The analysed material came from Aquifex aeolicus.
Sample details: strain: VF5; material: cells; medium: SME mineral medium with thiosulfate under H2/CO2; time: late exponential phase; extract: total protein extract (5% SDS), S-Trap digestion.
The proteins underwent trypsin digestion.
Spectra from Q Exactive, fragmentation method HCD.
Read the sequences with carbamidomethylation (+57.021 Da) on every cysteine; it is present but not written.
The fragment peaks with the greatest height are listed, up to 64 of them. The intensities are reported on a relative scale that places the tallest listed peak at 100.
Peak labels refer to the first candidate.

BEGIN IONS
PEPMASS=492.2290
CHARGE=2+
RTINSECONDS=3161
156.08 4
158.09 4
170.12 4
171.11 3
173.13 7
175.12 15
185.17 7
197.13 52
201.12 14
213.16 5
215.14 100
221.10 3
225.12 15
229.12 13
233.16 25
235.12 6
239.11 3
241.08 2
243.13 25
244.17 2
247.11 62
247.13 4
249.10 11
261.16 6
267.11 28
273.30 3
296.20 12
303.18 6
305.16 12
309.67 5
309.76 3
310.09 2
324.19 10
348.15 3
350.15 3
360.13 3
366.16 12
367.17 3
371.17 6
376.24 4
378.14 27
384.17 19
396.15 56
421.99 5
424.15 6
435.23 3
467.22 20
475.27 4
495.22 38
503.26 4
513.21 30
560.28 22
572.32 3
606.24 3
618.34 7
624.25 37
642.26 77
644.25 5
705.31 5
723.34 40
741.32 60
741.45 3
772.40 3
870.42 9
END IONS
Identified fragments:
y(2) +PM 247.11
y(3) +H 384.17
y(4) +E 513.21
y(5) +E 642.26
y(6) +V 741.32
y(6)++ 371.17
b(2) +EL 243.13
y(3)-H2O 366.16
y(5)-H2O 624.25
b(2)-H2O 225.12
b(3)-H2O 324.19
a(2) 215.14
int(LV-CO) 185.17
int(VE-CO) 201.12
int(LV) 213.16
int(VE) 229.12
int(HP) 235.12
int(EH-CO) 239.11
int(EH-H2O) 249.10
int(EH) 267.11
int(EEH-H2O) 378.14
int(EEH) 396.15
int(VEEH) 495.22
Proposed sequence: ELVEEHPM
Certainty: 0.99
Chemical formula: C42H66N10O15S; Precursor error: +0.5 ppm; Explained intensity: 67%; From protein: Ferredoxin oxidoreductase beta subunit (forB2, O67230); Protein's organism: Aquifex aeolicus; Cleavage: one end was not made by the enzyme; Order not shown by the fragments: E1-L2, P7-M8